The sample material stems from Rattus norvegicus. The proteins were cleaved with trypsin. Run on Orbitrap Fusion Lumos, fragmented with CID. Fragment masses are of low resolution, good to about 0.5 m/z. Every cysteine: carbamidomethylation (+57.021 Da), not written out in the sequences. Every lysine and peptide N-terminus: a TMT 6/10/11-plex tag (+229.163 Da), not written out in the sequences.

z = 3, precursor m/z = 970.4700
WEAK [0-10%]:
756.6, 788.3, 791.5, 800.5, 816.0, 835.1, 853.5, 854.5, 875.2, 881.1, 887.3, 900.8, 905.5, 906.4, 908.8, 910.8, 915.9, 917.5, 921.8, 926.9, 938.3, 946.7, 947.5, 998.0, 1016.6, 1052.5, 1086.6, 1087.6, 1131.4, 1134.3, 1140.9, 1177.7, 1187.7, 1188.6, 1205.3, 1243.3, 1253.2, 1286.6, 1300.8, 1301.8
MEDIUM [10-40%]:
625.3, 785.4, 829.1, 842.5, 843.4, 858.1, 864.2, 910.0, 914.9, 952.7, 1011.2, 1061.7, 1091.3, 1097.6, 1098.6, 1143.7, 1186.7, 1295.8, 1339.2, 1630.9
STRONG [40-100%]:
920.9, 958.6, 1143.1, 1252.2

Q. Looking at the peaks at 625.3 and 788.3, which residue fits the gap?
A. It works out to 163.0, which fits tyrosine (Y) (residue mass 163.1).

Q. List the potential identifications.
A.
1) DGVLDSVTDQDSKDSTYSMSSTL, 0.99

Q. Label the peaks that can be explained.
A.
625.3 y6
788.3 y7
881.1 y14-H2O++
910.0 b13++
947.5 y15++
958.6 b14-H2O++
998.0 y16++
1011.2 b15++
1016.6 b8
1061.7 b16++
1091.3 y10 or y18++
1131.4 b9
1143.1 b17++
1177.7 b18-H2O++
1186.7 b18++
1205.3 y20++
1252.2 b19++
1295.8 b20++
1339.2 b21++

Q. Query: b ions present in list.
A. b8, b9, b13, b15, b16, b17, b18, b19, b20 and b21.

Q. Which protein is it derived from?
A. Ig kappa chain C region, A allele (P01836), residues 49 to 71 (shared; other genes: 4).